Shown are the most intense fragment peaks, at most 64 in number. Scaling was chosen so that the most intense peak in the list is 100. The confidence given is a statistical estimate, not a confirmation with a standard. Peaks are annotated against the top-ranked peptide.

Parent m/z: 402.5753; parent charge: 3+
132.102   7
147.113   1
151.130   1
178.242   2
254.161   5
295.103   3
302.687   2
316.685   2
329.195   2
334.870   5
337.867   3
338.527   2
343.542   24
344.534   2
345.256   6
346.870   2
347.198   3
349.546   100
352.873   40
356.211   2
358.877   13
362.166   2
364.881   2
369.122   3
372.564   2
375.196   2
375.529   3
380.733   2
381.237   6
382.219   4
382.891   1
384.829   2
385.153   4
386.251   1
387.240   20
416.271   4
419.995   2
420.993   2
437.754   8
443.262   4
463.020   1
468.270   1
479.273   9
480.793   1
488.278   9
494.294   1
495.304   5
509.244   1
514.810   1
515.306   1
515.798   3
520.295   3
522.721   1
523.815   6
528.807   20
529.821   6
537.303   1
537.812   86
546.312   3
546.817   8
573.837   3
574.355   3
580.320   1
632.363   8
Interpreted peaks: 132.10 -> y(1) +L | 574.36 -> y(5) | 356.21 -> y(6)^2 +H | 254.16 -> b(2) +RP | 382.22 -> b(3) +Q | 495.30 -> b(4) +L | 632.36 -> b(5) +H | 316.69 -> b(5)^2 | 380.73 -> b(6)^2 +K | 437.75 -> b(7)^2 +N | 488.28 -> b(8)^2 +T | 537.81 -> b(9)^2 +V | 468.27 -> y(8)-NH3^2 | 479.27 -> b(8)-H2O^2 | 528.81 -> b(9)-H2O^2 | 443.26 -> internal KNTV
Rank 1: RPQLHKNTVL
Match confidence: confident, 99%
Next best: -
Mods: none | Precursor mass error: +0.0 ppm | Intensity explained: 36% | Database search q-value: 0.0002 | Species: Homo sapiens | Precursor neutral mass: 1204.704 Da

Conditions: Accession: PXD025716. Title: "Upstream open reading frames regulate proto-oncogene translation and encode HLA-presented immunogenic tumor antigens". The specimen is from Homo sapiens. The sample: material: CD34-enriched hematopoietic progenitor cells from mobilized blood; clinical group: benign (no hematological malignancy); extract: HLA class I peptides (W6/32 immunoaffinity); method: nano-LC-MS/MS, Orbitrap Fusion Lumos, CID, positive. These are peptides measured without any protease digest. Acquired with CID fragmentation.